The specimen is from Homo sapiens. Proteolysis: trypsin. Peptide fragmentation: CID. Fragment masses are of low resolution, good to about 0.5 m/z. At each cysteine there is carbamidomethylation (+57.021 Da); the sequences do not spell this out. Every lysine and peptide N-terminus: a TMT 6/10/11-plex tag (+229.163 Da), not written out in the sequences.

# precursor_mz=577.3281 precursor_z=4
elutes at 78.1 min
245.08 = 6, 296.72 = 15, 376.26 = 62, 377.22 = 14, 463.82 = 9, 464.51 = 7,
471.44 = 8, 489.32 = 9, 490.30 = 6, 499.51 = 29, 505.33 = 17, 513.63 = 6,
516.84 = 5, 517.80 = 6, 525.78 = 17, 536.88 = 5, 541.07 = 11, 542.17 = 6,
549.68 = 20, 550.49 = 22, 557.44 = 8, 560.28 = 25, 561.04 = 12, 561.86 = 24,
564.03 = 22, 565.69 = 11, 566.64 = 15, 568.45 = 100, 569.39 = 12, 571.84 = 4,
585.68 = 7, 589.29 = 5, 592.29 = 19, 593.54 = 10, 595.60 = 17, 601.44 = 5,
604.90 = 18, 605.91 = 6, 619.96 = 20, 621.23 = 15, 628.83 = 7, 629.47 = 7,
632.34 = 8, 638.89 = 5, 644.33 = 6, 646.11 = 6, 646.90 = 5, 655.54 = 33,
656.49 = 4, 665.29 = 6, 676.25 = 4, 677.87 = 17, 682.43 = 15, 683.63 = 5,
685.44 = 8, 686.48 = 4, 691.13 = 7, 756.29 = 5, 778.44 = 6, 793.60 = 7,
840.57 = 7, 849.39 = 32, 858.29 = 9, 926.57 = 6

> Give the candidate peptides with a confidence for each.
ILLLDEATSALDTESEK (highly likely)

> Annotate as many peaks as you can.
y3^2+	296.72
y1	376.26
y1 13C	377.22
y2	505.33
y7^2+	525.78
b8^2+	549.68
y3	592.29
b9^2+	593.54
y9^2+	604.90
b10-18^2+	619.96
b10^2+	628.83
y10^2+	655.54
b4	682.43
b11^2+	685.44
b13^2+	793.60
b14-18^2+	849.39
b14^2+	858.29
b6	926.57